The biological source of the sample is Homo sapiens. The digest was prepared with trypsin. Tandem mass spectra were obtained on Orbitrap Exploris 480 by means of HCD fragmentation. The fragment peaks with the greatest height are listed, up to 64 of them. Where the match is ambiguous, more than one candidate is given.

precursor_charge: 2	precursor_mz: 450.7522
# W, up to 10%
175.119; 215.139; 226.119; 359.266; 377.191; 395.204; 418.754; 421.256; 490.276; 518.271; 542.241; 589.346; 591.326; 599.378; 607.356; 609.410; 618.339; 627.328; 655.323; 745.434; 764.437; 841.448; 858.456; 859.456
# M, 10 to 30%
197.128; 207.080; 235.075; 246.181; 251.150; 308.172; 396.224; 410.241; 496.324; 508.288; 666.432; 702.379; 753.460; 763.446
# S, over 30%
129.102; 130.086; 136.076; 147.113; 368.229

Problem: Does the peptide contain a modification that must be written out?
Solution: Yes, list oxidation on M1.

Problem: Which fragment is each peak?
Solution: 147.113 (y1); 246.181 (y2); 359.266 (y3); 496.324 (y4); 609.410 (y5); 666.432 (y6); 753.460 (y7); 235.075 (b2); 542.241 (b5); 655.323 (b6); 129.102 (y1-H2O); 130.086 (y1-NH3); 368.229 (y7-H2O^2); 591.326 (b6-CH4SO); 207.080 (a2); 627.328 (a6); 418.754 (precursor-CH4SO^2); 251.150 (LH internal); 308.172 (GLH internal); 395.204 (SGLH internal); 421.256 (GLHL internal)

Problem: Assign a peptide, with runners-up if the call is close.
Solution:
1. M[Oxidation]SGLHLVK (confidence 99%)

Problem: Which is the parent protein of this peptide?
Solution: Acetyl-CoA carboxylase 1 (ACACA, Q13085), residues 79 to 86 (other genes whose proteins hold it: 1).

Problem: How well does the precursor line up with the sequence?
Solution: 0.0 ppm, based on a calculated m/z of 450.7522.